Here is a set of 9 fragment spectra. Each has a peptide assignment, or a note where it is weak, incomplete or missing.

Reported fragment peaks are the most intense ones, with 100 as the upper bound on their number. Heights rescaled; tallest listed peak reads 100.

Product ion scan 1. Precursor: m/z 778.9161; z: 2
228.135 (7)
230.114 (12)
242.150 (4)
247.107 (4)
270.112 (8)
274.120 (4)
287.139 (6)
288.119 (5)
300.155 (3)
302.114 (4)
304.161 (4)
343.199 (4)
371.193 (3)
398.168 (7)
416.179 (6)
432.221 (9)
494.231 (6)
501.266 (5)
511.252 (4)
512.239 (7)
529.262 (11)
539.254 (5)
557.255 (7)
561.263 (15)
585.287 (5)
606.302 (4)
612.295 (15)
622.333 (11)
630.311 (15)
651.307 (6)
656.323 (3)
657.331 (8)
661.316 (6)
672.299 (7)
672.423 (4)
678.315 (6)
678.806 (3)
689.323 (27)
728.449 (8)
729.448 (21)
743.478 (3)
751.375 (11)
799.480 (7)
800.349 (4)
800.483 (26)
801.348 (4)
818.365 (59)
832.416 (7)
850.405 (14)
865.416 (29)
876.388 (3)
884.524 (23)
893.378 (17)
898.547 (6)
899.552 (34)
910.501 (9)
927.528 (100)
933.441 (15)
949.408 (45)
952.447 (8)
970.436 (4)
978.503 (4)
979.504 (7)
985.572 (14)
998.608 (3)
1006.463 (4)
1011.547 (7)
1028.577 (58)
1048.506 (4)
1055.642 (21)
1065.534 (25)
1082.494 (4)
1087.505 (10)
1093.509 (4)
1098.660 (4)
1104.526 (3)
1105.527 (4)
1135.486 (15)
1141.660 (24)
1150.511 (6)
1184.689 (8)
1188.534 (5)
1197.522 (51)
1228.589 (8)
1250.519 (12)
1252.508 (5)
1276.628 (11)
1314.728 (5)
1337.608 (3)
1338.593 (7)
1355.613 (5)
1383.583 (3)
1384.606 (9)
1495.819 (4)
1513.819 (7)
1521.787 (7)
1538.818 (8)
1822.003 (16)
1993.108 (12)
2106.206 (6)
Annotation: 927.528 y7, 1028.577 y8 +T, 1141.660 y9 +L, 288.119 b3 +GET, 416.179 b4 +Q, 529.262 b5 +L, 630.311 b6 +T, 910.501 y7-NH3, 1011.547 y8-NH3, 270.112 b3-H2O, 398.168 b4-H2O, 511.252 b5-H2O, 512.239 b5-NH3, 612.295 b6-H2O, 501.266 a5, 343.199 int. TQL
Candidate: GETQLTPEEK[Carbamyl]LLR
ID confidence: low, 40%
Not ruled out: something unlisted - low, 60%

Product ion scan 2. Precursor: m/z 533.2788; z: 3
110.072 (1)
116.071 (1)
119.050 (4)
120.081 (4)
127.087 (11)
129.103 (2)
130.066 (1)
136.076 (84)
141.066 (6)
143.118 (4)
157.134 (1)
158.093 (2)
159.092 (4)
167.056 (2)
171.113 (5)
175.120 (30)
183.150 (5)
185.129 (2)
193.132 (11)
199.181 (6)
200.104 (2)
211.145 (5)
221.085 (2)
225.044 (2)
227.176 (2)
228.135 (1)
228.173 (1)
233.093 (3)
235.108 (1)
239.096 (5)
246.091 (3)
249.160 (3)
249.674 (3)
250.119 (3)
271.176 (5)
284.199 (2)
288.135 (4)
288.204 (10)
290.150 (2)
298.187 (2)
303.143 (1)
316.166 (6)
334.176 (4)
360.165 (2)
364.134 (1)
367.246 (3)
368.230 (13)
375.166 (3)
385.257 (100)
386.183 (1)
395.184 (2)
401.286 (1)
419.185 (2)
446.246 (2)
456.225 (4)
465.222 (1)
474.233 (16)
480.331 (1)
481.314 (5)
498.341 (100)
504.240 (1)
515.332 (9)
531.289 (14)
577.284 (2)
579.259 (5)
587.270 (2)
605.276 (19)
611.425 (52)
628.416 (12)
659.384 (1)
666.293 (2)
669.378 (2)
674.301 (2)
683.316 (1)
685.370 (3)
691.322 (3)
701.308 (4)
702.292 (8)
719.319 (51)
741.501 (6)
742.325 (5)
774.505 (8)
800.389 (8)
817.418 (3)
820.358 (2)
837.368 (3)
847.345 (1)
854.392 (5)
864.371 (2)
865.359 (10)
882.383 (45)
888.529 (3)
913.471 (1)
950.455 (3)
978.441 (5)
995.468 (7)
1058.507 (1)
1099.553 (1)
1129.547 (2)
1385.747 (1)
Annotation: 175.120 y1 +R, 288.204 y2 +L, 385.257 y3 +P, 193.132 y3²⁺, 498.341 y4 +L, 249.674 y4²⁺, 611.425 y5 +L, 888.529 y7 +NY, 246.091 b2 +[Carbamidomethyl]-GM, 579.259 b5 +FSV, 158.093 y1-NH3, 271.176 y2-NH3, 367.246 y3-H2O, 368.230 y3-NH3, 480.331 y4-H2O, 481.314 y4-NH3, 183.150 int. LP-CO, 199.181 int. LL-CO, 211.145 int. LP, 227.176 int. LL, 235.108 int. FS, 316.166 int. FSV-H2O, 334.176 int. FSV, 120.081 immonium F, 136.076 immonium Y
Candidate: [Carbamidomethyl]-GMFSVMNYLLPLR
ID confidence: medium, 70%
Not ruled out: something unlisted - very low, 30%

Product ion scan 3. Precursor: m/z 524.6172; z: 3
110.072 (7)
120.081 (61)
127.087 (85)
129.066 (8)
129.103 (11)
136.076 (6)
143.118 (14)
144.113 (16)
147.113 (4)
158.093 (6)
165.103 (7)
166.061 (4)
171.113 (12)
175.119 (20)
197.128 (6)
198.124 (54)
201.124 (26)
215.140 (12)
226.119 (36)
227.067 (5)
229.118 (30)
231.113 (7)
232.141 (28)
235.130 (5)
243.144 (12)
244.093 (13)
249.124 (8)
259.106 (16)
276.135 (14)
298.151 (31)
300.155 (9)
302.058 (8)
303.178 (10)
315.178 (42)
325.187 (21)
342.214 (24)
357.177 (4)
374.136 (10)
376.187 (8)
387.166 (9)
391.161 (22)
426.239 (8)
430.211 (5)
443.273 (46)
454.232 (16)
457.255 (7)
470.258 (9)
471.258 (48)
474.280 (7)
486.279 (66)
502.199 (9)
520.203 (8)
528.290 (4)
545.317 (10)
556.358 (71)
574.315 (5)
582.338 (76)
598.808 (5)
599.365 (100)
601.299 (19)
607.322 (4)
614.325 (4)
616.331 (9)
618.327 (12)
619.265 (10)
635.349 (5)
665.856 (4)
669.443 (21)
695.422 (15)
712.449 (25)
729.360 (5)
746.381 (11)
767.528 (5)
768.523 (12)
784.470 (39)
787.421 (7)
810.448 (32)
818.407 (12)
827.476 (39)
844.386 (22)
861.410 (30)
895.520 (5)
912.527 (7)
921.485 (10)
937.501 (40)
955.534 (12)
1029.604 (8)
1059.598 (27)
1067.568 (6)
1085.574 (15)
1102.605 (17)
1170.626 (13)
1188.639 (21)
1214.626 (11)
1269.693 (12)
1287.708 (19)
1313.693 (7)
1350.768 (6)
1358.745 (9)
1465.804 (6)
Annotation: 175.119 y1 +R, 303.178 y3 +GA, 474.280 y4 +K[Carbamyl], 545.317 y5 +A, 787.421 y7 +NQ, 486.279 y9²⁺ +AL, 601.299 b5, 158.093 y1-NH3, 457.255 y4-NH3, 528.290 y5-NH3, 215.140 a2
Candidate: EIMQVALNQAK[Carbamyl]GAR
ID confidence: low, 40%
Not ruled out: something unlisted - low, 60%

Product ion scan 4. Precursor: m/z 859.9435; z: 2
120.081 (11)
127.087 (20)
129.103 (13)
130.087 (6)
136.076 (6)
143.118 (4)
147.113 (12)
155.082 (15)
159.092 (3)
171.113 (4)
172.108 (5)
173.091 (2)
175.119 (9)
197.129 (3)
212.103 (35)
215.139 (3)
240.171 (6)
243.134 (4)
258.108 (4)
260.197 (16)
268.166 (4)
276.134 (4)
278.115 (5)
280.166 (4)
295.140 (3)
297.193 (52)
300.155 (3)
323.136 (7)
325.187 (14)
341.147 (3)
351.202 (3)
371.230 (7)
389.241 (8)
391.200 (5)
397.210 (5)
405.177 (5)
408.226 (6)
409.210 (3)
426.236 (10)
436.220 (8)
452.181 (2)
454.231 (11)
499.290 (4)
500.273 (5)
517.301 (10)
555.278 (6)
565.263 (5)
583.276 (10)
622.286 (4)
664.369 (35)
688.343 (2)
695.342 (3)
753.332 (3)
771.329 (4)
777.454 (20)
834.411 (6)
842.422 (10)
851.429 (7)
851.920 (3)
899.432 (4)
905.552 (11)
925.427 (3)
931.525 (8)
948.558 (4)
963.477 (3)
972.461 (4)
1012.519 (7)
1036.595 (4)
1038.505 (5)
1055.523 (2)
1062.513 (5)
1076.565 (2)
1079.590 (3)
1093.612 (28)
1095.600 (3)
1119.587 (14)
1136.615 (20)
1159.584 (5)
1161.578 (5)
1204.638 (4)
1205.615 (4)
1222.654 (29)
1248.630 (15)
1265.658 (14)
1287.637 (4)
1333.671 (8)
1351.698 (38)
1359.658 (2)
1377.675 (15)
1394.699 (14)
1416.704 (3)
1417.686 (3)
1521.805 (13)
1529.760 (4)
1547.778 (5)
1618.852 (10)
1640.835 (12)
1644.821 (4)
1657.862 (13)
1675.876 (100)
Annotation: 147.113 y1 +K, 260.197 y2 +L, 389.241 y3 +E, 517.301 y4 +Q, 664.369 y5 +F, 777.454 y6 +I, 948.558 y7 +K[Carbamyl], 1079.590 y8 +M, 1136.615 y9 +G, 1265.658 y10 +E, 1394.699 y11 +E, 155.082 b2 +GP, 212.103 b3 +G, 325.187 b4 +L, 454.231 b5 +E, 583.276 b6 +E, 771.329 b8 +GM, 1055.523 b10 +K[Carbamyl]I, 129.103 y1-H2O, 130.087 y1-NH3, 371.230 y3-H2O, 499.290 y4-H2O, 500.273 y4-NH3, 931.525 y7-NH3, 1119.587 y9-NH3, 1248.630 y10-NH3, 1377.675 y11-NH3, 1547.778 y13-NH3, 1644.821 y14-NH3, 436.220 b5-H2O, 565.263 b6-H2O, 622.286 b7-H2O, 753.332 b8-H2O, 1038.505 b10-NH3, 127.087 a2, 297.193 a4, 426.236 a5, 555.278 a6, 851.429 precursor-NH3²⁺, 143.118 int. GL-CO, 171.113 int. GL, 215.139 int. LE-CO, 243.134 int. LE, 258.108 int. QE, 268.166 int. PGL, 276.134 int. FQ, 300.155 int. GLE, 397.210 int. PGLE, 405.177 int. FQE, 120.081 immonium F
Candidate: GPGLEEGMK[Carbamyl]IFQELK
ID confidence: fairly high, 90%
Not ruled out: -
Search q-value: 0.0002

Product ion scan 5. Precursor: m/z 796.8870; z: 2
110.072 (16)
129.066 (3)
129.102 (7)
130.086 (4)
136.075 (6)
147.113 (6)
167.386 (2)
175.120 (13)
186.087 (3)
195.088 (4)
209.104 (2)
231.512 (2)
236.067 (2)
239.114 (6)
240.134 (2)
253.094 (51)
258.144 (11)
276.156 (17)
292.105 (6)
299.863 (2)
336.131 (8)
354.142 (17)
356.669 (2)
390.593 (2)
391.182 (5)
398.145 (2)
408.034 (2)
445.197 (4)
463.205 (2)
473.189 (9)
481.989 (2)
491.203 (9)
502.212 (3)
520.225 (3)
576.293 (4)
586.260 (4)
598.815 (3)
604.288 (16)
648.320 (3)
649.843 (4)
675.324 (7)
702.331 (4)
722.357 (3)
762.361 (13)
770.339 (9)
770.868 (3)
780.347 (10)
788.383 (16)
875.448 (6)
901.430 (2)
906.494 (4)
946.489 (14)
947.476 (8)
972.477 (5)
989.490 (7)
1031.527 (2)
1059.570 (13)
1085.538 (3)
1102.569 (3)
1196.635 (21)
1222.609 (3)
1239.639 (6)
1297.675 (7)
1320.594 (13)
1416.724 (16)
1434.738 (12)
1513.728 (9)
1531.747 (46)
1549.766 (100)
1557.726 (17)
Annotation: none made
Candidate: not identified

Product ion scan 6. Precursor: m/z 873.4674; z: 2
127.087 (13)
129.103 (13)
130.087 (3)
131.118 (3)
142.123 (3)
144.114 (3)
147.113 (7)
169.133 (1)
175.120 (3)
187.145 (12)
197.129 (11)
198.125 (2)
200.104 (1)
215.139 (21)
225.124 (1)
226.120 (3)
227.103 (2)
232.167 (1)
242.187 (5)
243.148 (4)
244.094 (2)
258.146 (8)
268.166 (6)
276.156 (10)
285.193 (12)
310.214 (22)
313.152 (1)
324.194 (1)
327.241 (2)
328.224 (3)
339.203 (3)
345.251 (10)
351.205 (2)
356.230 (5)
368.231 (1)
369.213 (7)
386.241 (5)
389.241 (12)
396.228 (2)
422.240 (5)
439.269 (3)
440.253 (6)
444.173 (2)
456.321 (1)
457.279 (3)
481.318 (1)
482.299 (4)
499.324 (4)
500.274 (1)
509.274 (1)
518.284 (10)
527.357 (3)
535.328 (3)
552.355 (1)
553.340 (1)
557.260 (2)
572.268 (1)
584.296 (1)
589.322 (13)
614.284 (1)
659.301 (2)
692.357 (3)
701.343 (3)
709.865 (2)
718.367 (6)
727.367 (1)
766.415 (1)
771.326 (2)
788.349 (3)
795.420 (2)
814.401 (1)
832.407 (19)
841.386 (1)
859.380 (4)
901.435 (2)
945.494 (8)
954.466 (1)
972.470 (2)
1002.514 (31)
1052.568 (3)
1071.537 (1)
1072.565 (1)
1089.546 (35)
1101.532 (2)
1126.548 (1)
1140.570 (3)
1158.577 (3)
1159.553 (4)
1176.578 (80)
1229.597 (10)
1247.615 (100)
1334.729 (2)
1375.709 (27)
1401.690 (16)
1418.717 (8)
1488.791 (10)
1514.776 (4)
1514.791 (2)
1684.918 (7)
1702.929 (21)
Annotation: 147.113 y1 +K, 276.156 y2 +E, 389.241 y3 +I, 518.284 y4 +E, 589.322 y5 +A, 718.367 y6 +E, 832.407 y7 +N, 945.494 y8 +L, 1002.514 y9 +G, 1089.546 y10 +S, 1176.578 y11 +S, 1247.615 y12 +A, 1418.717 y13 +K[Carbamyl], 709.865 y13²⁺, 215.139 b2 +IT, 328.224 b3 +I, 499.324 b4 +K[Carbamyl], 129.103 y1-H2O, 130.087 y1-NH3, 258.146 y2-H2O, 500.274 y4-H2O, 701.343 y6-NH3, 814.401 y7-H2O, 1071.537 y10-H2O, 1158.577 y11-H2O, 1159.553 y11-NH3, 1229.597 y12-H2O, 1401.690 y13-NH3, 1514.776 y14-NH3, 197.129 b2-H2O, 310.214 b3-H2O, 481.318 b4-H2O, 482.299 b4-NH3, 552.355 b5-H2O, 553.340 b5-NH3, 187.145 a2, 243.148 int. K[Carbamyl]A, 244.094 int. NE, 285.193 int. IK[Carbamyl], 356.230 int. IK[Carbamyl]A, 368.231 int. TIK[Carbamyl]-H2O, 386.241 int. TIK[Carbamyl], 444.173 int. NEAE, 457.279 int. TIK[Carbamyl]A
Candidate: ITIK[Carbamyl]ASSGLNEAEIEK
ID confidence: fairly high, 90%
Not ruled out: -
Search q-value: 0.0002

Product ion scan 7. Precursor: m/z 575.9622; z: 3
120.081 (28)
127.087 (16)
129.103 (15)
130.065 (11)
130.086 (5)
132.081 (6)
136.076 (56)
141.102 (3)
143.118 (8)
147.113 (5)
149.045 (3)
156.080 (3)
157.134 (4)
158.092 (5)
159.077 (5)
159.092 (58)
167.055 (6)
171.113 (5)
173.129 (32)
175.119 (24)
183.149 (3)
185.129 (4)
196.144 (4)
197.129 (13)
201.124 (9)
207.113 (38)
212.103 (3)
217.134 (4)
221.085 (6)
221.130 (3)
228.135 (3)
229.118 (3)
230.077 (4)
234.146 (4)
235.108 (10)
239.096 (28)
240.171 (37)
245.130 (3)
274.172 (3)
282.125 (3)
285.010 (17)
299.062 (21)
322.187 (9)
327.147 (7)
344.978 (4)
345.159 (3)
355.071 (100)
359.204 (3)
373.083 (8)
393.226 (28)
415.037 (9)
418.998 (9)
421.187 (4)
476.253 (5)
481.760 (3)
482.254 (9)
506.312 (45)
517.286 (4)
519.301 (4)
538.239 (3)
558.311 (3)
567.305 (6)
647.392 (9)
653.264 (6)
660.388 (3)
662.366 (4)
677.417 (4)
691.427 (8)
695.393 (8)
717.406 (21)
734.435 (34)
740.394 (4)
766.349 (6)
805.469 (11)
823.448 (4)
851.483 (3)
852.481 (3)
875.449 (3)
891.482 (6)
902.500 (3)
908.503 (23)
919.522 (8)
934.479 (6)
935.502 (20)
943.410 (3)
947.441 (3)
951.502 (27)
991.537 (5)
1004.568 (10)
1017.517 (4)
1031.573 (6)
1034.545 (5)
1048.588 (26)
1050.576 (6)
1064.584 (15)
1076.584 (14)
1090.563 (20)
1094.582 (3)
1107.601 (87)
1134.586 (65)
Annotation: 175.119 y1 +R, 322.187 y2 +F, 393.226 y3 +A, 506.312 y4 +L, 677.417 y5 +K[Carbamyl], 734.435 y6 +G, 805.469 y7 +A, 919.522 y8 +N, 1034.545 y9 +D, 235.108 b2 +AY, 421.187 b3 +W, 158.092 y1-NH3, 660.388 y5-NH3, 717.406 y6-NH3, 359.204 y6-NH3²⁺, 902.500 y8-NH3, 1017.517 y9-NH3, 207.113 a2, 327.147 int. WSA-H2O, 345.159 int. WSA, 120.081 immonium F, 136.076 immonium Y, 159.092 immonium W
Candidate: AYWSALDNAGK[Carbamyl]LAFR
ID confidence: fairly high, 90%
Not ruled out: -
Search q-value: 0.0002

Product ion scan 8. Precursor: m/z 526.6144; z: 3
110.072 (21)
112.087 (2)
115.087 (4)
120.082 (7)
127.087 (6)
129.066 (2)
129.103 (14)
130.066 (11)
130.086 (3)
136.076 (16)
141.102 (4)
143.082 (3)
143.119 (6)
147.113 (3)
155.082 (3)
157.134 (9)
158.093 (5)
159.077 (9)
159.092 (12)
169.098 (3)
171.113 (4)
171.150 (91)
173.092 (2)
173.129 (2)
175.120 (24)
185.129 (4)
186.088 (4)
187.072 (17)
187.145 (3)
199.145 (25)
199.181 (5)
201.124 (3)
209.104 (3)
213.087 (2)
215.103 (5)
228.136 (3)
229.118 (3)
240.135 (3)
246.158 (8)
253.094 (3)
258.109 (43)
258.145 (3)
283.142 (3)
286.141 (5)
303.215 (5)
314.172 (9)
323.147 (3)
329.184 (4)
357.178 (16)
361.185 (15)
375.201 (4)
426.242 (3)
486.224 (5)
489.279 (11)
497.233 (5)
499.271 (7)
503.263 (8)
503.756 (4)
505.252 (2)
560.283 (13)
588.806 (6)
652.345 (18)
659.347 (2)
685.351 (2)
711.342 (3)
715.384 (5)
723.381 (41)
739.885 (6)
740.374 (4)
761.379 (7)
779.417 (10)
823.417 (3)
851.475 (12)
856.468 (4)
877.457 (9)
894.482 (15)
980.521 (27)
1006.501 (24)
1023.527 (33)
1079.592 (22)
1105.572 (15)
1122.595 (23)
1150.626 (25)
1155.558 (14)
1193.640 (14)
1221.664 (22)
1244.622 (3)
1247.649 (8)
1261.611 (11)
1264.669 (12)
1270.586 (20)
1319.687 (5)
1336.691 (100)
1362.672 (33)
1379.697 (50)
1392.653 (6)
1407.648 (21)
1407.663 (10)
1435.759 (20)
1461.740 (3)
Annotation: 175.120 y1 +R, 361.185 y3 +GE, 489.279 y4 +K, 652.345 y5 +Y, 723.381 y6 +A, 894.482 y7 +K[Carbamyl], 1023.527 y8 +E, 1122.595 y9 +V, 1193.640 y10 +A, 1264.669 y11 +A, 1379.697 y12 +D, 739.885 y13²⁺ +V, 199.145 b2 +VV, 314.172 b3 +D, 158.093 y1-NH3, 877.457 y7-NH3, 1006.501 y8-NH3, 503.263 y8-H2O²⁺, 503.756 y8-NH3²⁺, 1105.572 y9-NH3, 588.806 y10-NH3²⁺, 1247.649 y11-NH3, 1362.672 y12-NH3, 1461.740 y13-NH3, 171.150 a2, 115.087 int. AA-CO, 143.082 int. AA, 143.119 int. AV-CO, 159.077 int. DA-CO, 171.113 int. AV, 187.072 int. DA, 201.124 int. VE-CO, 215.103 int. VD, 229.118 int. VE, 258.109 int. DAA, 286.141 int. VDA, 357.178 int. VDAA, 112.087 immonium R-NH3, 136.076 immonium Y
Candidate: VVDAAVEK[Carbamyl]AYKGER
ID confidence: fairly high, 85%
Not ruled out: something unlisted - very low, 15%

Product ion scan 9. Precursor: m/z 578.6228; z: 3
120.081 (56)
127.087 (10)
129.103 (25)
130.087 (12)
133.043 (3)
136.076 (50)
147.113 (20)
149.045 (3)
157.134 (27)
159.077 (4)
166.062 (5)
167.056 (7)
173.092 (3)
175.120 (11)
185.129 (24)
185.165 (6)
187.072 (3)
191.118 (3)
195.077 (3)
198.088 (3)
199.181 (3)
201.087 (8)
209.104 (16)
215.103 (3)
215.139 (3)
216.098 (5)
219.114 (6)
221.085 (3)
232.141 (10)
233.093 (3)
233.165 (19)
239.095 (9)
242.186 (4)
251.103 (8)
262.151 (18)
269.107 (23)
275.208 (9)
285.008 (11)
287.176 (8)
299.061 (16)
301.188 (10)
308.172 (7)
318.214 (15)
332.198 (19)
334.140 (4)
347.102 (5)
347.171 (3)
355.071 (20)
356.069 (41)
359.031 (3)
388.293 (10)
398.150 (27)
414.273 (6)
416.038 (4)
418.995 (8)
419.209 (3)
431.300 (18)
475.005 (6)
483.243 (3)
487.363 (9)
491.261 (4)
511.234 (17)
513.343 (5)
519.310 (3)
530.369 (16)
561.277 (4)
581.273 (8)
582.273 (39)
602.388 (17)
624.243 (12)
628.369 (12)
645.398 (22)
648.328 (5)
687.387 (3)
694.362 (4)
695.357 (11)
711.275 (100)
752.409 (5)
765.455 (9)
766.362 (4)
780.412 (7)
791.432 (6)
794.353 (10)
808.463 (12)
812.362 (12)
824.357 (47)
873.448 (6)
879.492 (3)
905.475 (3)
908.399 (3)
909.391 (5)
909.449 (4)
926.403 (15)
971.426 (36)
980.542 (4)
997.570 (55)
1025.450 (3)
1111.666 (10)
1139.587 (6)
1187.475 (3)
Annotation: 147.113 y1 +K, 318.214 y2 +K[Carbamyl], 431.300 y3 +I, 530.369 y4 +V, 645.398 y5 +D, 808.463 y6 +Y, 269.107 b2 +MH, 398.150 b3 +E, 511.234 b4 +L, 582.273 b5 +A, 812.362 b7 +ET, 926.403 b8 +N, 129.103 y1-H2O, 130.087 y1-NH3, 301.188 y2-NH3, 414.273 y3-NH3, 513.343 y4-NH3, 628.369 y5-NH3, 791.432 y6-NH3, 905.475 y7-NH3, 794.353 b7-H2O, 908.399 b8-H2O, 1187.475 b10-NH3, 483.243 a4, 136.076 immonium Y
Candidate: MHELAETNYDVIK[Carbamyl]K
ID confidence: fairly high, 90%
Not ruled out: -
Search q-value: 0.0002

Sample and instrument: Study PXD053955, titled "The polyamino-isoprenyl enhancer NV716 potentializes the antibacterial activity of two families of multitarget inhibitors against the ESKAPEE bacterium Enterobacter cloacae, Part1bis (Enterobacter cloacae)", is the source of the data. In terms of species, the sample is from Enterobacter cloacae. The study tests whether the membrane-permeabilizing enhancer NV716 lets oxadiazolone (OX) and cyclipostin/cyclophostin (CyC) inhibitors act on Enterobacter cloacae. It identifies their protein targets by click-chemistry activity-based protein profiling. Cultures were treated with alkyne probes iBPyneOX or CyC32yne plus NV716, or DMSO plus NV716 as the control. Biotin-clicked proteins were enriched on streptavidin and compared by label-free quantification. Enzyme used for proteolysis: trypsin. Measurements were performed with Q Exactive Plus as the instrument. Where isotope peaks gave a fragment's charge, it was converted to its singly charged m/z.